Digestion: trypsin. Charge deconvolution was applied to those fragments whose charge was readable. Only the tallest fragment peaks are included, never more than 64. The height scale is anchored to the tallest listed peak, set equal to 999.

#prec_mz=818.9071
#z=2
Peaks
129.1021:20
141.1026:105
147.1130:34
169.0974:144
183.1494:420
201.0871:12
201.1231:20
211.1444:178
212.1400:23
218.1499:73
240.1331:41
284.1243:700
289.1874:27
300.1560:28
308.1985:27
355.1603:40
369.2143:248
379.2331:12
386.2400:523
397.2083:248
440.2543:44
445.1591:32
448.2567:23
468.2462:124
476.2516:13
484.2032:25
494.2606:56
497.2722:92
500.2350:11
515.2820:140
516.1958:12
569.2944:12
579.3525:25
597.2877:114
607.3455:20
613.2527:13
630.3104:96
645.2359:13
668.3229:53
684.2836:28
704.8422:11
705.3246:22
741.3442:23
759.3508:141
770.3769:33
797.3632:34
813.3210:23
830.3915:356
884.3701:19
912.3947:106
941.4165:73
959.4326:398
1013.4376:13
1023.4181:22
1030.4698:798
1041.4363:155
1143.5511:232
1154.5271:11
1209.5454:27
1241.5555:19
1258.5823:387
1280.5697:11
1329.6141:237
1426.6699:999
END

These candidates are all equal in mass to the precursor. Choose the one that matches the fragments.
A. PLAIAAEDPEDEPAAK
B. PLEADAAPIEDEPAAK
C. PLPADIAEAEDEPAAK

Select C (PLPADIAEAEDEPAAK). The number of matched b and y ions is 10 for A, 12 for B and 20 for C.

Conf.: secure, 99%
Peaks accounted for: 129.10 = y1-H2O | 141.10 = internal-PA-CO | 147.11 = y1 | 169.10 = internal-PA | 183.15 = a2 | 201.09 = internal-AE | 201.12 = y2-NH3 | 211.14 = b2 | 218.15 = y2 | 240.13 = internal-PAA | 284.12 = internal-PAD | 289.19 = y3 | 300.16 = internal-ADI | 308.20 = b3 | 369.21 = y4-NH3 | 379.23 = b4 | 386.24 = y4 | 397.21 = internal-LPAD | 445.16 = internal-EAED | 468.25 = internal-PADIA | 476.25 = b5-H2O | 494.26 = b5 | 497.27 = y5-H2O | 515.28 = y5 | 579.35 = a6 | 597.29 = internal-PADIAE | 607.35 = b6 | 630.31 = y6 | 705.32 = y14-NH3²⁺ | 741.34 = y7-H2O | 759.35 = y7 | 770.38 = y15²⁺ | 830.39 = y8 | 941.42 = y9-H2O | 959.43 = y9 | 1013.44 = y10-NH3 | 1030.47 = y10 | 1143.55 = y11 | 1241.56 = y12-NH3 | 1258.58 = y12 | 1329.61 = y13 | 1426.67 = y14